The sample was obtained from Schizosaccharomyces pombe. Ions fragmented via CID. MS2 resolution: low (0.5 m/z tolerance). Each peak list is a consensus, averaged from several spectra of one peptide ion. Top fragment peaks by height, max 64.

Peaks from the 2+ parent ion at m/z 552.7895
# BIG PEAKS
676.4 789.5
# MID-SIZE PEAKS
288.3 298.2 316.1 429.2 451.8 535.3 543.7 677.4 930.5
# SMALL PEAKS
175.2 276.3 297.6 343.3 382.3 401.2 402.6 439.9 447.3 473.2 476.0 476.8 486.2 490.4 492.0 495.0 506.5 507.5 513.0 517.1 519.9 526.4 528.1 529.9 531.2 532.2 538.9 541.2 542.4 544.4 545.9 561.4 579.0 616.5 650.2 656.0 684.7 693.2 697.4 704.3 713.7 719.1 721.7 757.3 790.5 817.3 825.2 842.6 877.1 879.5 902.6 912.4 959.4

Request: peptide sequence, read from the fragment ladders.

The neutral mass calculated from the precursor m/z 552.7895 and charge 2+ is 1103.564 Da.

y ions, from the C-terminus, starting at water plus a proton (19.018):
y1 175.2: +156.2 = R
y2 288.3: +113.1 = L/I
y4 561.4: +273.1 = a gap (could be S + W, in either order)
y5 676.4: +115.0 = D
y6 789.5: +113.1 = L/I
y7 902.6: +113.1 = L/I
What is left from the last y ion to MH+: 202.0 = a gap (could be A + M, or C + V, or D + S, or T + T, in either order)

From the N-terminus, the b series, with one proton (1.007) as its origin:
b? 316.1: +315.1 = a gap (could be E + W, in either order)
b? 429.2: +113.1 = L/I
b? 704.3: +275.1 = a gap (could be F + K/Q, or K/Q + M(+15.99), in either order)
b? 817.3: +113.0 = L/I
b? 930.5: +113.2 = L/I
The whole peptide (MH+ - H2O) lies 156.1 above the last b ion, matching R

Across the two ladders, b 704.3 to the complement of y 561.4: 160.1 = a gap (could be C + G, in either order)

Putting the steps together: [202.0]LLD[160.1]LLR. This is not a full sequence. Read L as L or I.

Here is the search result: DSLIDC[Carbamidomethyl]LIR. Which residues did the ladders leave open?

202.0: DS, 202.059 by calculation
160.1: C[Carbamidomethyl], 160.031 by calculation
Peptide mass: 1103.564 Da (calculated).

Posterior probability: 99%
Annotation: 175.2 is y1 | 288.3 is y2 | 298.2 is b3-H2O | 316.1 is b3 | 429.2 is b4 | 451.8 is y7++ | 526.4 is b5-H2O | 543.7 is prec-H2O++ | 561.4 is y4 | 676.4 is y5 | 677.4 is y5 isotope | 704.3 is b6 | 789.5 is y6 | 790.5 is y6 isotope | 817.3 is b7 | 902.6 is y7 | 930.5 is b8